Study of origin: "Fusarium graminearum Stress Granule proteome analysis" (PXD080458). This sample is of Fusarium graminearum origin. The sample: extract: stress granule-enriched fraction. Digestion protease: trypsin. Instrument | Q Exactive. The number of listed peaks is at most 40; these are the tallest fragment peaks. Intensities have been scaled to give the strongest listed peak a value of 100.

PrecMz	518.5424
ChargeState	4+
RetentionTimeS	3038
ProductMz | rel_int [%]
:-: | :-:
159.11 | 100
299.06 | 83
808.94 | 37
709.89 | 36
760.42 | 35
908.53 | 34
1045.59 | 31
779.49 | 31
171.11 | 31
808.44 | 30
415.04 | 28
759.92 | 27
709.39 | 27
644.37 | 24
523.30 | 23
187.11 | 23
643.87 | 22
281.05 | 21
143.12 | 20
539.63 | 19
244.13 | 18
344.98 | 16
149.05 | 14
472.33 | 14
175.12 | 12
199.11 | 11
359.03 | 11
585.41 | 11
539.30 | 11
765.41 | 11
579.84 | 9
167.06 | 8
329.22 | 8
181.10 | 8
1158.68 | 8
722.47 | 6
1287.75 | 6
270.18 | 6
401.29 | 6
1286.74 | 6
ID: SVGLVPTMGALHEGHLALIR - 0.99
Modified residues: none
Formula: C92H155N27O25S
Explained intensity: 77%
Backbone bonds with an ion: 15 of 19
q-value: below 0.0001
Peak annotations: internal GL-CO 143.12 | a2 159.11 | internal GL 171.11 | y1 175.12 | internal PT-H2O 181.10 | b2 187.11 | internal PT 199.11 | b3 244.13 | internal VGL 270.18 | y3 401.29 | y4 472.33 | y9++ 523.30 | y15+++ 539.30 | y15+++ iso1 539.63 | y10++ 579.84 | y5 585.41 | y12++ 643.87 | y12++ iso1 644.37 | y13++ 709.39 | y13++ iso1 709.89 | y6 722.47 | y14++ 759.92 | y14++ iso1 760.42 | y7 779.49 | y15++ 808.44 | y15++ iso1 808.94 | y8 908.53 | y9 1045.59 | y10 1158.68 | y12 1286.74 | y12 iso1 1287.75